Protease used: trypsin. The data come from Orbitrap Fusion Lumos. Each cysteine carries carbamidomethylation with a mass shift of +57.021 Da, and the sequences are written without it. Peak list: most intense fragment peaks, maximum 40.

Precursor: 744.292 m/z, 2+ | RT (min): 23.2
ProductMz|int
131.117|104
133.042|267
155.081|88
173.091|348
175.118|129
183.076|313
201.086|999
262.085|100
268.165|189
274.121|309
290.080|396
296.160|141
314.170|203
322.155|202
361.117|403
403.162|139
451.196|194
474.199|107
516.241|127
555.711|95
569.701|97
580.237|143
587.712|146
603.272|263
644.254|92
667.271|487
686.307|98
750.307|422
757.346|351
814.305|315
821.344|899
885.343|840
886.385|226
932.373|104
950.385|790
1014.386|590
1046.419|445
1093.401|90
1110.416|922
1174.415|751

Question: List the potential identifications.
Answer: EAICEAM(ox)SEEM(ox)R
Est. probability: 99%
Could also be: none in contention

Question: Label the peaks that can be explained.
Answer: y1 at 175.118, y2 at 322.155, y3 at 451.196, y4 at 580.237, y5 at 667.271, y6 at 814.305, y7 at 885.343, y8 at 1014.386, y9 at 1174.415, y9(2+) at 587.712, y10(2+) at 644.254, b2 at 201.086, b3 at 314.170, b4 at 474.199, y4-CH4SO at 516.241, y5-CH4SO at 603.272, y6-CH4SO at 750.307, y7-CH4SO at 821.344, y8-CH4SO at 950.385, y9-CH4SO at 1110.416, y9-CH4SO(2+) at 555.711, b2-H2O at 183.076, b3-H2O at 296.160, a2 at 173.091, int. CE-CO at 262.085, int. IC at 274.121, int. CE at 290.080, int. CEA at 361.117, int. ICE at 403.162, imm. C(cam) at 133.042

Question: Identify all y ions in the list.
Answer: y1, y2, y3, y4, y5, y6, y7, y8, y9 and y10.

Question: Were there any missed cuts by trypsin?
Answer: No.

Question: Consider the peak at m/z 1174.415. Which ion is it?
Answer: The ion y9 gives the peak at m/z 1174.415; it corresponds to the last 9 residues (CEAMSEEMR), charge 1+.